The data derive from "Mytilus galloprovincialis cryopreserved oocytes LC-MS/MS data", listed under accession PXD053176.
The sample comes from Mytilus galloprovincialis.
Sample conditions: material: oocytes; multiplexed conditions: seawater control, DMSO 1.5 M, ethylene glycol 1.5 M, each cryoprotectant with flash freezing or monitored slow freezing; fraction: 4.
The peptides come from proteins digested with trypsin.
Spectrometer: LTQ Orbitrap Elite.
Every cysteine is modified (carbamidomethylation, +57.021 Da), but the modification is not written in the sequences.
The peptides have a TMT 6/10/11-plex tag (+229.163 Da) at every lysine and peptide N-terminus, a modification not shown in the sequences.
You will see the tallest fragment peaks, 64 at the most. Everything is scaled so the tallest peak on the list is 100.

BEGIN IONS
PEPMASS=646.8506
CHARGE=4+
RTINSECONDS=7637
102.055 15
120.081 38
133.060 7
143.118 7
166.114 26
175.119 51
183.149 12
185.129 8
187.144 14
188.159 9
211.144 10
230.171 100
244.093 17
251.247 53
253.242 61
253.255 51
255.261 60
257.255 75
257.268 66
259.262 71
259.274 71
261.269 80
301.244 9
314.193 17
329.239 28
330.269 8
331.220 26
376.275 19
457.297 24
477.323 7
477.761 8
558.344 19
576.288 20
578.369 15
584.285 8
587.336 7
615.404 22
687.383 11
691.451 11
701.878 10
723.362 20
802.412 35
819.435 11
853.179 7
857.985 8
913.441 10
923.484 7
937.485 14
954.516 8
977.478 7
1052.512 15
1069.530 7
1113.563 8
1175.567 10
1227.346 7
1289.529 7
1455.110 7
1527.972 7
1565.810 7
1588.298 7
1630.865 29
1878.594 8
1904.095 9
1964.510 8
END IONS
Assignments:
* 175.119 = y1 +R
* 331.220 = y2 +R
* 166.114 = y2^2
* 954.516 = y7
* 477.761 = y7^2
* 329.239 = b1 +V
* 457.297 = b2 +Q
* 558.344 = b3 +T
* 687.383 = b4 +E
* 802.412 = b5 +D
* 701.878 = b8^2 +KNE
* 1630.865 = b10 +ID
* 314.193 = y2-17
* 576.288 = y4-17
* 723.362 = y5-17
* 937.485 = y7-17
* 1052.512 = y8-17
* 301.244 = a1
* 587.336 = int DKN
* 102.055 = E immonium
* 120.081 = F immonium
* 230.171 = tag ion
Possible identities:
1. VQTEDKNEIDTLFFDRR [0.99]
Modifications: only the fixed ones | Chemical formula: C108[13C]8H184N28[15N]2O36 | Mass error: +1.3 ppm | Intensity explained: 37% | Backbone bonds with an ion: 9 of 16 | Protein's organism: Mytilus galloprovincialis | Order not shown by the fragments: K6-E8, I9-D10, T11-D15